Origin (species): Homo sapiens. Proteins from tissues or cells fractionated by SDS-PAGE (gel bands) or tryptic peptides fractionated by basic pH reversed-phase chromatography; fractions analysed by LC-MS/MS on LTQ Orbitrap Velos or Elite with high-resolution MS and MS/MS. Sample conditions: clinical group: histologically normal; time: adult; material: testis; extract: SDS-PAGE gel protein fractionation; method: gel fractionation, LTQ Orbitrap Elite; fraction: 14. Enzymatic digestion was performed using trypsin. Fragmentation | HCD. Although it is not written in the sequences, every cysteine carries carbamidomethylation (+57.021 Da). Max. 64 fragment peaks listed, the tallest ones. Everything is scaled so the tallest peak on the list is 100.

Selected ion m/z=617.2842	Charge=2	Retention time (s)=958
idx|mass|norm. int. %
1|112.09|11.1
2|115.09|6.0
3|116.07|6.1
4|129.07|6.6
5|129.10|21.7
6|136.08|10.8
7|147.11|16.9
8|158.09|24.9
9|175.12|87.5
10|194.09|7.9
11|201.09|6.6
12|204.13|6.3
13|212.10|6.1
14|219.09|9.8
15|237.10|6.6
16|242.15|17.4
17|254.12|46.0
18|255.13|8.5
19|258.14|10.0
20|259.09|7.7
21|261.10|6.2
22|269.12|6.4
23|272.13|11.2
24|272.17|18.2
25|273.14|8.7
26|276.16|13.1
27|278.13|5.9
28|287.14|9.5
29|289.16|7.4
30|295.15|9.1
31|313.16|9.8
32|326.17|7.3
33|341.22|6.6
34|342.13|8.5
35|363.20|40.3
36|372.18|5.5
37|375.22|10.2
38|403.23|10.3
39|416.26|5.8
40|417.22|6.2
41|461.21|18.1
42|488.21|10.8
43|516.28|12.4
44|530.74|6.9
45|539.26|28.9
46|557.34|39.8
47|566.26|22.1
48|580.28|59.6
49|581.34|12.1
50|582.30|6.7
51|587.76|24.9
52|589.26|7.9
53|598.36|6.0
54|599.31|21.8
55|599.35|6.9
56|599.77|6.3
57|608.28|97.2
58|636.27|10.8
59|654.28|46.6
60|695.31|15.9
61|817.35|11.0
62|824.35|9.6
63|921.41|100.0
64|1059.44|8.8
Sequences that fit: {"(ac)-NRPEDYQGGR": "99%"}
Formula: C50H76N18O19; Matched intensity: 54%; From protein: Protein disulfide-isomerase A6 (PDIA6, Q15084); Residues: 109-118; Taxon: Homo sapiens; Observed mass: 1232.554 Da; Residues whose order the peaks leave open: N1-R2
Explained peaks: y8 (921.41), prec-H2O++ (608.28), y1 (175.12), y5 (580.28), b5 (654.28), b4 (539.26), y1-NH3 (158.09), y8++ (461.21), y6 (695.31), y3-NH3 (272.13), imm R-NH3 (112.09), b6 (817.35), imm Y (136.08), b5-H2O (636.27), b2 (313.16), y7 (824.35), b2-H2O (295.15), b9 (1059.44), PED internal (342.13), y3 (289.16), y9-NH3++ (530.74), a1 (129.07), y4 (417.22)